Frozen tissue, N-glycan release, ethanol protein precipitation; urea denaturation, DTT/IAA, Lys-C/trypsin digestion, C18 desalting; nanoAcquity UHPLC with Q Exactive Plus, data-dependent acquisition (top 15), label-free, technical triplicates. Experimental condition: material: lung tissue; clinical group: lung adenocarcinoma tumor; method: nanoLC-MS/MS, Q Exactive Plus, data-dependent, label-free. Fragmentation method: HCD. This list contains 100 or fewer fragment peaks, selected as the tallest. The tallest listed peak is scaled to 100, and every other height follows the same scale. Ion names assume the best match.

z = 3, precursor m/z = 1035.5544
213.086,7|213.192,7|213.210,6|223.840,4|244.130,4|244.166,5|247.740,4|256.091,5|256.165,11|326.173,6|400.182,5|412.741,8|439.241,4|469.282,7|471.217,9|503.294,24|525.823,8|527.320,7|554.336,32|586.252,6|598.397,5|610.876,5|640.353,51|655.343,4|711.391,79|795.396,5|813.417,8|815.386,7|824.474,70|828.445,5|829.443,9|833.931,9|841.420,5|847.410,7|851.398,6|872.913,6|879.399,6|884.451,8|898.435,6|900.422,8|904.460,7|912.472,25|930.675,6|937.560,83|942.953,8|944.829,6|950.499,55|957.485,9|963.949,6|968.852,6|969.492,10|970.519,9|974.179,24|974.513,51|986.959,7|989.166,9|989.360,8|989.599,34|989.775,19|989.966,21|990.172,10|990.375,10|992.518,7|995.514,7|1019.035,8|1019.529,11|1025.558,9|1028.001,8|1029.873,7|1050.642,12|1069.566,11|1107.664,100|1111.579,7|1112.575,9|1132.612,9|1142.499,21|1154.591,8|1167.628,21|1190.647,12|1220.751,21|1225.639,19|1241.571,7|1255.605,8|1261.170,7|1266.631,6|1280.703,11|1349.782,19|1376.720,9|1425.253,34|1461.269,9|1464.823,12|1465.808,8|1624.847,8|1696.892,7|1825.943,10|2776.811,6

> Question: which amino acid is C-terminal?
Arginine, R.

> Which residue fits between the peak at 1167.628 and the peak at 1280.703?
The interval measures 113.075 and matches leucine or isoleucine (L/I), residue mass 113.084.

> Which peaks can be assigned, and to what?
1107.664 = y10, 937.560 = y8, 711.391 = y6, 824.474 = y7, 950.499 = y27+++, 640.353 = y5, 974.513 = y28+++ 13C, 1425.253 = y27++, 554.336 = y10++, 503.294 = y4, 974.179 = y28+++, 1167.628 = b13, 1220.751 = y11, 1349.782 = y12, 1225.639 = y22++, 1050.642 = y9, 1464.823 = y13, 1019.529 = y18++ 13C, 256.165 = b3, 1280.703 = b14, 969.492 = b11, 471.217 = int. PSGSAA, 1132.612 = y20++, 1376.720 = y26++, 525.823 = y9++, 412.741 = y7++, 942.953 = b19++, 1624.847 = y14, 1028.001 = b21++, 1019.035 = y18++, 904.460 = y16-NH3++, 1029.873 = p-NH3+++, 1261.170 = y23++, 469.282 = y8++, 610.876 = y11++, 400.182 = int. PSGSA, 655.343 = b8, 244.130 = int. DK

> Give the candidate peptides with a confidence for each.
IAAPSGSAADKVVIEAC[+57.0215]DELGIILAHTNLR
Confidence: 99%